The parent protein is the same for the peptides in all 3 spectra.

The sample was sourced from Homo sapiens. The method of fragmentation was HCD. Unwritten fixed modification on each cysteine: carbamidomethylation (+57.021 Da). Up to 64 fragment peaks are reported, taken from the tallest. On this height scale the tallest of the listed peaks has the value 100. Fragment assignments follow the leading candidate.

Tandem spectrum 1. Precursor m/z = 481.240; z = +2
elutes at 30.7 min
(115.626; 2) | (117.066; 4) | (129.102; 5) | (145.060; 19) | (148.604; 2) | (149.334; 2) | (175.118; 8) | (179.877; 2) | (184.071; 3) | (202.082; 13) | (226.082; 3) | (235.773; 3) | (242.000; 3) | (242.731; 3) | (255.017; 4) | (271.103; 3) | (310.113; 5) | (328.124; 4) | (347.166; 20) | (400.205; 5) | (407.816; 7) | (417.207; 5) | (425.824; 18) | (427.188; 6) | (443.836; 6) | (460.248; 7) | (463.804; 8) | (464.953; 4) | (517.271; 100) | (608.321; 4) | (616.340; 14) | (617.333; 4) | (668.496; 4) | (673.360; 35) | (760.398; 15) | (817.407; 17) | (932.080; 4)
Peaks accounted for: 117.066 a2, 145.060 b2, 175.118 y1, 184.071 b3-H2O, 202.082 b3, 271.103 b4-H2O, 328.124 b5-H2O, 347.166 y3, 400.205 y9-H2O++, 427.188 b6-H2O, 460.248 y4, 517.271 y5, 616.340 y6, 673.360 y7, 760.398 y8, 817.407 y9
Peptide: SGGSGVGIGDR
ID confidence: 90%

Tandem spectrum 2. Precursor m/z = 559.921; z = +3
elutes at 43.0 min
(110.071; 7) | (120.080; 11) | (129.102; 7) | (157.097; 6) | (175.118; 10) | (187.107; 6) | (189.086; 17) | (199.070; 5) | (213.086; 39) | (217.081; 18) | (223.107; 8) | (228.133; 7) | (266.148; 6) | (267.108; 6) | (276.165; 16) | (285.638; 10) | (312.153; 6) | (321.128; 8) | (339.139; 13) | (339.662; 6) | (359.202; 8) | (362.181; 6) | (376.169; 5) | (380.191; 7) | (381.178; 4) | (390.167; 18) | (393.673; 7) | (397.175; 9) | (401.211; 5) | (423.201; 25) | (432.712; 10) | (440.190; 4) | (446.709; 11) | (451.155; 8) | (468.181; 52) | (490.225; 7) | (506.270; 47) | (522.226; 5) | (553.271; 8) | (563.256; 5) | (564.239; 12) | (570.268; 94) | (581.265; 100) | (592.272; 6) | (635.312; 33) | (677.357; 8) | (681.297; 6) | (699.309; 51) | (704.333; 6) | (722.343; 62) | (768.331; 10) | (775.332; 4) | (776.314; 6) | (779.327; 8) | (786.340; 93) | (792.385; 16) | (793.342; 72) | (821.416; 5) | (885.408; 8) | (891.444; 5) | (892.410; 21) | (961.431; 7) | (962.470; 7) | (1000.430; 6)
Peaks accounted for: 110.071 imm. H, 120.080 imm. F, 175.118 y1, 187.107 int. VS, 189.086 int. SE-CO, 199.070 int. SE-H2O, 213.086 int. PD, 217.081 int. SE, 267.108 int. HE, 276.165 y2, 285.638 y4++, 312.153 int. PDV, 321.128 b3-H2O, 339.139 b3, 339.662 b6++, 359.202 y3-CH4SO, 362.181 int. HEL-H2O, 380.191 int. HEL, 393.673 y6++, 397.175 b7++, 423.201 y3, 446.709 b8++, 451.155 b4-NH3, 468.181 b4, 490.225 b9++, 506.270 y4-CH4SO, 553.271 a5, 563.256 b5-H2O, 564.239 b5-NH3, 570.268 y4, 581.265 b5, 635.312 y5-CH4SO, 681.297 y5-H2O, 699.309 y5, 722.343 y6-CH4SO, 768.331 y6-H2O, 775.332 b7-H2O, 776.314 b7-NH3, 786.340 y6, 793.342 b7, 821.416 y7-CH4SO, 885.408 y7, 892.410 b8, 961.431 b9-H2O, 1000.430 y8
Peptide: SNHELPDVSEFM(+15.99)TR
ID confidence: 99%

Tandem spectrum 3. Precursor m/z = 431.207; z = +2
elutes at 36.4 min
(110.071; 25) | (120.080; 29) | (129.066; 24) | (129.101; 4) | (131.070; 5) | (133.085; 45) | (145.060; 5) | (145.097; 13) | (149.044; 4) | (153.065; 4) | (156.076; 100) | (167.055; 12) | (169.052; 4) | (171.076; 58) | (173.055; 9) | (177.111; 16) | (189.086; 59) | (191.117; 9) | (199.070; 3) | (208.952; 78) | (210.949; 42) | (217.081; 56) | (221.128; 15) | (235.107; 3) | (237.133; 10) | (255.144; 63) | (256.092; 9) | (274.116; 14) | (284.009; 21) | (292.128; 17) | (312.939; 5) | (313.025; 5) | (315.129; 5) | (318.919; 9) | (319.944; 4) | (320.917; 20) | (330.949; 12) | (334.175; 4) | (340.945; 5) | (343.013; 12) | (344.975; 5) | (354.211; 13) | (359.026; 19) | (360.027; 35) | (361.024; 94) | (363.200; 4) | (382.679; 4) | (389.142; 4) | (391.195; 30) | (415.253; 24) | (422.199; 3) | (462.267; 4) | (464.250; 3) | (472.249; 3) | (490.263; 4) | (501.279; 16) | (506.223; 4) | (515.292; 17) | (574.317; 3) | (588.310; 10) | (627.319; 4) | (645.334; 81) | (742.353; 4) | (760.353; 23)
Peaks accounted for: 110.071 imm. H, 120.080 imm. F, 156.076 y1, 189.086 a2, 199.070 b2-H2O, 217.081 b2, 237.133 y2-H2O, 255.144 y2, 256.092 b3-H2O, 274.116 int. GSF-H2O, 292.128 int. GSF, 334.175 int. SFV, 354.211 y3, 391.195 int. GSFV, 422.199 precursor-H2O++, 501.279 y4, 588.310 y5, 627.319 y6-H2O, 645.334 y6, 742.353 y7-H2O, 760.353 y7
Peptide: TDGSFVVH
ID confidence: 99%

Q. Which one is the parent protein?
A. Endoplasmic reticulum membrane protein complex subunit 7 (EMC7, Q9NPA0).

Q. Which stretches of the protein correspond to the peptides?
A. SGGSGVGIGDR (34-44), TDGSFVVH (80-87), SNHELPDVSEFMTR (203-216).

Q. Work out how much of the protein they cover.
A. Coverage by residue: 33 of 242 (14%).